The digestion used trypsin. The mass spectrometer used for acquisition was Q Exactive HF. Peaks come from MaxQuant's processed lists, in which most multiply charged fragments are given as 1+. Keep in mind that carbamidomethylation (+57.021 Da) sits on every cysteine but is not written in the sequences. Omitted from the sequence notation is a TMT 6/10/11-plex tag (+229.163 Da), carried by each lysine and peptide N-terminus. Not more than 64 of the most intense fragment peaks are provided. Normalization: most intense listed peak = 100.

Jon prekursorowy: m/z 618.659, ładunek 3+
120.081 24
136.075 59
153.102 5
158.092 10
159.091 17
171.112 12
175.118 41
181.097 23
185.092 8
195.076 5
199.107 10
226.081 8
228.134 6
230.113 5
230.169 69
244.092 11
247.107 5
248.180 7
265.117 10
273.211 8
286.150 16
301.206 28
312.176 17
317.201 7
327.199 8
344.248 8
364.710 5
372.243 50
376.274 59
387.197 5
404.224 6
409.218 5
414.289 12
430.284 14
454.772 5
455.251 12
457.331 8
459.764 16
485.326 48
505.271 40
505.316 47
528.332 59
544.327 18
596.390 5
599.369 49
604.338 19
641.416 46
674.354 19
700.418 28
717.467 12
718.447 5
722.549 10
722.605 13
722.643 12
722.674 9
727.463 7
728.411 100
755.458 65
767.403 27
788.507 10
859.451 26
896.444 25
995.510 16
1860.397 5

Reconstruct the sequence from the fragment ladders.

Precursor: m/z 618.659; charge: 3+; neutral mass: 1852.955 Da.

y ions: C-terminus first, starting mass water plus a proton (19.018):
y1 175.118: +156.100 = R
y3 404.224: +229.106 = a gap that fits Q + T (order open)
y4 505.271: +101.047 = T
y5 604.338: +99.067 = V
y6 767.403: +163.065 = Y
y7 896.444: +129.041 = E
y8 995.510: +99.066 = V
Delta (MH+ - last y): 858.45 = unidentified residues

Starting from a proton (1.007), the b series reads from the N-terminus:
b1 301.206: +300.199 = A with the terminal +229.16
b2 372.243: +71.037 = A
b3 485.326: +113.083 = L/I
b4 599.369: +114.043 = N
b5 728.411: +129.042 = E
b6 859.451: +131.040 = M

What the steps support is AALNEMVEYVT[229.106 Da]R; they leave the rest open. I and L are not distinguished.

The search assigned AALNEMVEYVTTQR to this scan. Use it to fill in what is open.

229.106: TQ, 229.106 by calculation
Total: 1852.956 Da calculated, 1852.955 Da from the precursor.

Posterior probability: 0.99
Fragment ions:
136.075,Imm-Y
158.092,y1-NH3+
175.118,y1+
226.081,NE-H2O internal
228.134,LN internal
230.113,TQ internal
230.169,intact tag
244.092,NE internal
273.211,a1+
286.150,y2-NH3+
301.206,b1+
344.248,a2+
372.243,b2+
387.197,y3-NH3+
404.224,y3+
457.331,a3+
485.326,b3+
505.271,y4+
599.369,b4+
604.338,y5+
700.418,a5+
728.411,b5+
767.403,y6+
859.451,b6+
896.444,y7+
995.510,y8+